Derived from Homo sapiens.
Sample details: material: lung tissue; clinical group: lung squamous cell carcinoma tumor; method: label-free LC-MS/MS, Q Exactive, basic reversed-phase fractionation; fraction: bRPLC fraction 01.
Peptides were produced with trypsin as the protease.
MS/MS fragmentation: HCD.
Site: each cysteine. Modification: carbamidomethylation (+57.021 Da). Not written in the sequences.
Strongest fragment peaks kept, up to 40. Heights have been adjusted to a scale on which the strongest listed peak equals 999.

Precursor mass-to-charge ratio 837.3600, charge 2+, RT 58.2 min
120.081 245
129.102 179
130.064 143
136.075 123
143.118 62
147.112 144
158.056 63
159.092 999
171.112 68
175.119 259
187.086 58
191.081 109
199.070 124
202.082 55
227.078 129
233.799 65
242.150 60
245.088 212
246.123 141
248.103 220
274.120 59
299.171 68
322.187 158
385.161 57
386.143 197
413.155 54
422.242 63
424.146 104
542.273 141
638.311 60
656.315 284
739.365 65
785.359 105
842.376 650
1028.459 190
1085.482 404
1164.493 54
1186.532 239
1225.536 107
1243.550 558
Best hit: [Carbamyl]-NSWGTGWGENGYFR
Certainty: almost certain, 99%
Formula: C75H96N22O23; Backbone bonds with an ion: 12 of 13; From protein: Dipeptidyl peptidase 1 (CTSC, P53634); Taxon: Homo sapiens; Order taken from the database: G11-Y12
Interpreted peaks: [(175.12, "y1"), (322.19, "y2"), (542.27, "y4"), (656.32, "y5"), (785.36, "y6"), (842.38, "y7"), (1028.46, "y8"), (1085.48, "y9"), (1186.53, "y10"), (1243.55, "y11"), (158.06, "b1"), (245.09, "b2"), (1225.54, "y11-18"), (227.08, "b2-18"), (413.16, "b3-18"), (246.12, "int(SW-28)"), (274.12, "int(SW)"), (120.08, "F immonium"), (136.08, "Y immonium"), (159.09, "W immonium")]